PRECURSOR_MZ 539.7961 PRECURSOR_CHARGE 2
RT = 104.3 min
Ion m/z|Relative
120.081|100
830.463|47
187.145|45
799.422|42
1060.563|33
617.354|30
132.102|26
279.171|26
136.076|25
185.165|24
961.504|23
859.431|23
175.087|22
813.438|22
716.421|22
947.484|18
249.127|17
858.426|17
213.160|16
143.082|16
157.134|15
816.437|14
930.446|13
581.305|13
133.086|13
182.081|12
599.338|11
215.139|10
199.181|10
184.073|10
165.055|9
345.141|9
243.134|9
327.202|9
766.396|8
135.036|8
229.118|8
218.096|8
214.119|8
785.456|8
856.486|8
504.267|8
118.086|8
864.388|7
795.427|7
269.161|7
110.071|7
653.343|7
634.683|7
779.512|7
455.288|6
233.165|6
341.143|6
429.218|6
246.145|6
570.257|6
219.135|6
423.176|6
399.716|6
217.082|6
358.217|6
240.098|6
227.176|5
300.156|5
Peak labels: {"118.086": "y1 +V", "249.127": "y2 +M", "504.267": "b4", "617.354": "b5 +I", "716.421": "b6 +V", "830.463": "b7 +N", "961.504": "b8 +M", "599.338": "b5-H2O", "813.438": "b7-NH3"}
Potential peptides:
1. KMMLIVNMV: 0.99
PTMs: none
Monoisotopic mass: 1077.5749 Da
Precursor error: +2.6 ppm
Matched intensity: 20%
Bonds covered: 5 of 8
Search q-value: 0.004
Protein: Cytokine-like nuclear factor N-PAC (GLYR1, Q49A26)
Protein positions: 435-443
Protein's organism: Homo sapiens
Observed mass: 1077.578 Da
Order taken from the database: K1-L4

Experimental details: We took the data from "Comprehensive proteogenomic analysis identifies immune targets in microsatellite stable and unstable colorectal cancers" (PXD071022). Sample organism: Homo sapiens. Experimental condition: material: primary tumor tissue (colon); clinical group: colorectal signet ring cell carcinoma; extract: HLA class I peptides (W6/32 immunoprecipitation). A protease was not used on the sample before the peptides were measured. Instrument used: Orbitrap Ascend.